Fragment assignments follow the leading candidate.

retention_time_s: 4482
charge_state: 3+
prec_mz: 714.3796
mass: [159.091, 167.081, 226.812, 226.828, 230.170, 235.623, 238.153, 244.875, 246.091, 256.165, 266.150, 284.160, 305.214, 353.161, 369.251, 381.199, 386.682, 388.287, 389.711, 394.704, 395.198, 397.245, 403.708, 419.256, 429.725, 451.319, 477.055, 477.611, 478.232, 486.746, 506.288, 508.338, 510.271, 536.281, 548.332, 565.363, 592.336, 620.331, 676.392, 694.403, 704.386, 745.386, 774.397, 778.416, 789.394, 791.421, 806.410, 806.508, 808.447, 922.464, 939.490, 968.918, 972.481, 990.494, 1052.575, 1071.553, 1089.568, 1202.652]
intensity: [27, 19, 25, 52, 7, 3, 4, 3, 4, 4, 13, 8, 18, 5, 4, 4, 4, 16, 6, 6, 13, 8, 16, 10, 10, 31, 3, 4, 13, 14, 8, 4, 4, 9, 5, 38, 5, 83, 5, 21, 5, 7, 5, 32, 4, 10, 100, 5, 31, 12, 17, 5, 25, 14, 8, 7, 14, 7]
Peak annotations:
y1 +K(+304.21): 451.319
y2 +N: 565.363
y3 +E: 694.403
y4 +N: 808.447
y5 +M: 939.490
y6 +L: 1052.575
b1 +(+304.21)-N: 419.256
b2 +S: 506.288
b3 +N: 620.331
b4 +W: 806.410
b6 +PS: 990.494
b7 +V: 1089.568
b8 +L: 1202.652
y2-NH3: 548.332
y3-H2O: 676.392
y4-NH3: 791.421
y5-NH3: 922.464
b6-H2O: 972.481
b7-H2O: 1071.553
a3: 592.336
a4: 778.416
internal-MN: 246.091
internal-PSV-H2O: 266.150
internal-PSV: 284.160
internal-PSVL: 397.245
immonium W: 159.091
cleaved tag: 305.214
Candidates, best first:
  (+304.21)-NSNWPSVLMNENK(+304.21) | almost certain, 99%
Mods: a TMTpro tag on the N-terminus and a TMTpro tag on K13; Explained intensity: 66%; Source protein: Tryptophan halogenase (prnA, Q6MN71); Position in protein: 136-148; Organism: Bdellovibrio bacteriovorus; Measured neutral mass: 2140.117 Da; Residues whose order the peaks leave open: P5-S6

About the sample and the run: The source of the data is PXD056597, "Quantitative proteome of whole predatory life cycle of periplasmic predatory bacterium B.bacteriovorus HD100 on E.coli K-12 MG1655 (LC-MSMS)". The sample material stems from Bdellovibrio bacteriovorus HD100. Recorded for this sample: strain: HD100 and K-12 MG1655; material: cell pellet; genotype: wild type; medium: Ca/HEPES buffer. The protein sample was treated with trypsin for digestion. Instrument: Orbitrap Fusion Lumos.